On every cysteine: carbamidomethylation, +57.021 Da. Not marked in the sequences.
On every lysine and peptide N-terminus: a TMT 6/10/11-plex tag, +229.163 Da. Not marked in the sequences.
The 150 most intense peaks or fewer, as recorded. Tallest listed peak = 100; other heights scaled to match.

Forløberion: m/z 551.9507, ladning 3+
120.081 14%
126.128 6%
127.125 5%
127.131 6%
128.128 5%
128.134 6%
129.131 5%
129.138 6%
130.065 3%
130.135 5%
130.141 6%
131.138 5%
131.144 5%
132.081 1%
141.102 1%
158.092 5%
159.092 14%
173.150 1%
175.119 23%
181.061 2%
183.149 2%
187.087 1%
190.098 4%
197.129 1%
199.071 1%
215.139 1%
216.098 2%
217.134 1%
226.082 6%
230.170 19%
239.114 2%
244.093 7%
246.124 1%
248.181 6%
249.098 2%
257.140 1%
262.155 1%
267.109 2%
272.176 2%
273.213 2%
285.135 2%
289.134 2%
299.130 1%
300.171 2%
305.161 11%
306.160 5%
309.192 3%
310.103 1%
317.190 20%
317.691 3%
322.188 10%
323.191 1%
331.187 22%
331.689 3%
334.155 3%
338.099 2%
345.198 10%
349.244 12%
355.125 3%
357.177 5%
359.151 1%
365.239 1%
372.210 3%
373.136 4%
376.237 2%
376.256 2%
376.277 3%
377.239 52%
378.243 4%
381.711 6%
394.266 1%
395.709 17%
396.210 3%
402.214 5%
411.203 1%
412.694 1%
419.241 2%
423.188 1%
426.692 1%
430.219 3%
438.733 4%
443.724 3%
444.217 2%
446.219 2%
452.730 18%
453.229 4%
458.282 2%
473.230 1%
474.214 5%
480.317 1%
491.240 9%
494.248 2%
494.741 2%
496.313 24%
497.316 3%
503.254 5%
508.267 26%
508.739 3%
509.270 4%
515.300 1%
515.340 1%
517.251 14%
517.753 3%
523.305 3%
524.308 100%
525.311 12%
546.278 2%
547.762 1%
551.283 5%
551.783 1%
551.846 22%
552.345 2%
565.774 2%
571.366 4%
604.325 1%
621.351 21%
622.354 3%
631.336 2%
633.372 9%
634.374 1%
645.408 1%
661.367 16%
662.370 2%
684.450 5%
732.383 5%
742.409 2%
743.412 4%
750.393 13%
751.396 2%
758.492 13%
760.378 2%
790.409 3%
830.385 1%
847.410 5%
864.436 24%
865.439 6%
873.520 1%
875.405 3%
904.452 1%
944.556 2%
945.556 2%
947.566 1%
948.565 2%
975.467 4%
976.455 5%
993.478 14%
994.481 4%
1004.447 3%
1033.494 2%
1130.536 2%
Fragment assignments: 175.119: y1 | 322.188: y2 | 508.267: y3 | 621.351: y4 | 750.393: y5 | 864.436: y6 | 993.478: y7 | 1130.536: y8 | 565.774: y8²⁺ | 377.239: b1 | 524.308: b2 | 661.367: b3 | 331.187: b3²⁺ | 790.409: b4 | 395.709: b4²⁺ | 904.452: b5 | 452.730: b5²⁺ | 1033.494: b6 | 517.251: b6²⁺ | 158.092: y1-NH3 | 305.161: y2-NH3 | 491.240: y3-NH3 | 246.124: y3-NH3²⁺ | 604.325: y4-NH3 | 732.383: y5-H2O | 847.410: y6-NH3 | 975.467: y7-H2O | 976.455: y7-NH3 | 443.724: b5-H2O²⁺ | 444.217: b5-NH3²⁺ | 508.739: b6-NH3²⁺ | 349.244: a1 | 496.313: a2 | 633.372: a3 | 546.278: prec-NH3³⁺ | 216.098: int EN-CO | 226.082: int EN-H2O | 239.114: int HE-CO | 244.093: int EN | 249.098: int HE-H2O | 257.140: int FH-CO | 267.109: int HE | 272.176: int IW-CO | 285.135: int FH | 300.171: int IW | 306.160: int WF-CO | 334.155: int WF | 355.125: int ENE-H2O | 357.177: int NEI | 373.136: int ENE | 120.081: imm. F | 159.092: imm. W | 230.170: tag ion | 126.128: reporter | 127.125: reporter | 127.131: reporter | 128.128: reporter | 128.134: reporter | 129.131: reporter | 129.138: reporter | 130.135: reporter | 130.141: reporter | 131.138: reporter | 131.144: reporter | 323.191: y2 iso1 | 331.689: b3²⁺ iso1 | 378.243: b1 iso1 | 396.210: b4²⁺ iso1 | 453.229: b5²⁺ iso1 | 497.316: a2 iso1 | 509.270: y3 iso1 | 517.753: b6²⁺ iso1 | 525.311: b2 iso1 | 622.354: y4 iso1 | 634.374: a3 iso1 | 662.370: b3 iso1 | 751.396: y5 iso1 | 865.439: y6 iso1 | 994.481: y7 iso1
Peptide: FFHENEIWFR
Estimated confidence: 0.99
Modified residues: only the fixed ones; Calculated mass: 1652.8303 Da; Error: +0.0 ppm; Intensity explained: 76%; Bond coverage: 9 of 9; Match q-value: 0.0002; Order not fixed by the main ion series: none

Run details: The origin of the sample is Rattus norvegicus. Recorded for this sample: material: whole brain. Cleaved with trypsin. Precursors were fragmented using HCD; instrument: Orbitrap Fusion.